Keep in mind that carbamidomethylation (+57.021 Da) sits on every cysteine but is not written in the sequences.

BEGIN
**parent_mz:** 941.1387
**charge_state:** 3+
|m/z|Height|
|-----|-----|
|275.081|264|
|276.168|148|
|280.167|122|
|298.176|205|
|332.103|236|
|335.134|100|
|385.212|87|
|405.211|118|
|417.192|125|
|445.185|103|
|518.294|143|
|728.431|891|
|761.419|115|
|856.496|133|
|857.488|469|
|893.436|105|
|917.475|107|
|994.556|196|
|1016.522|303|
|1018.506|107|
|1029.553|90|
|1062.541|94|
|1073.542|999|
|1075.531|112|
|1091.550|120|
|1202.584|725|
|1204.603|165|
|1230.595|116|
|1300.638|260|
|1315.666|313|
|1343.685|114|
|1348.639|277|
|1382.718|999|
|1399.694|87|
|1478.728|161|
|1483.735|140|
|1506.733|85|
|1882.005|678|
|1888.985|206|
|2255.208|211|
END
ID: NCGIGAMTKPTVIYLEGCQPILETR, near certain, 99%
PTMs: only the fixed ones
Calculated monoisotopic mass: 2820.3972 Da
Precursor error: -1.1 ppm
Explained intensity: 55%
Bonds covered: 15 of 24
Organism: Danio rerio
Precursor neutral mass: 2820.394 Da
Order not shown by the fragments: N1-C2, G5-K9, P10-V12, P20-I21, T24-R25
Fragment ions: 275.08 = b2, 276.17 = y2, 280.17 = PTV-H2O internal, 298.18 = PTV internal, 332.10 = b3, 405.21 = y3, 417.19 = a4, 445.19 = b4, 518.29 = y4, 728.43 = y6, 856.50 = y7, 1016.52 = y8, 1073.54 = y9, 1202.58 = y10, 1230.60 = b12, 1315.67 = y11, 1343.69 = b13, 1478.73 = y12, 1506.73 = b14, 1888.99 = y16

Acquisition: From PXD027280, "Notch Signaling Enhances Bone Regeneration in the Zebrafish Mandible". The sample originates from Danio rerio. Experimental condition: material: regenerating mandible tissue. Proteolysis: trypsin. Spectra from Q Exactive HF. Multiply charged fragments may be listed at their singly charged m/z, since the data were charge-deconvoluted.